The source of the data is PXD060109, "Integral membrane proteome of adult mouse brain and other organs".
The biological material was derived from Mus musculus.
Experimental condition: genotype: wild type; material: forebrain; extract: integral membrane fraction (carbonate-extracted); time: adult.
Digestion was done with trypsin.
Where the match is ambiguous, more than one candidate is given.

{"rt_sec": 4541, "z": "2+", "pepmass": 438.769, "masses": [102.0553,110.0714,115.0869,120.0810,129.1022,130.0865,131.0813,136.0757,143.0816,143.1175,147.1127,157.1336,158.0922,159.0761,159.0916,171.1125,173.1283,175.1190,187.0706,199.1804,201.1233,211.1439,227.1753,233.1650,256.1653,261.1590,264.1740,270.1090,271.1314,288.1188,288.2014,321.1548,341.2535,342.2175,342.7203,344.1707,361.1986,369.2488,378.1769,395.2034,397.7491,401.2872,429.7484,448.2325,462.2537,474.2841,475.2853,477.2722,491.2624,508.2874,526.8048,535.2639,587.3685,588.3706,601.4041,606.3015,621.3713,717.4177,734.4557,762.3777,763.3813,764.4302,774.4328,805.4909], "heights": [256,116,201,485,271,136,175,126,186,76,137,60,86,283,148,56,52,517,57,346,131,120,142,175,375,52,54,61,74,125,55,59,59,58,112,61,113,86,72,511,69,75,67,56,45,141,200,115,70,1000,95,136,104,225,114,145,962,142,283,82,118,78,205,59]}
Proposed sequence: AAIILGYR
Reliability: 99%
Other possibilities: nothing close
PTMs: none
Monoisotopic mass: 875.5229 Da
Matched intensity: 49%
Bonds covered: 6 of 7
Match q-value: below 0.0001
Order taken from the database: G6-Y7
Fragment annotation:
a(2) 115.0869
imm. Y 136.0757
b(2) 143.0816
int(LG-CO) 143.1175
y(1)-NH3 158.0922
int(LG) 171.1125
y(1) 175.1190
int(II-CO) 199.1804
int(II) 227.1753
b(3) 256.1653
y(2)-NH3 321.1548
a(4) 341.2535
b(4) 369.2488
y(3)-NH3 378.1769
y(3) 395.2034
y(4)-NH3 491.2624
y(4) 508.2874
y(5) 621.3713
y(6) 734.4557
y(7) 805.4909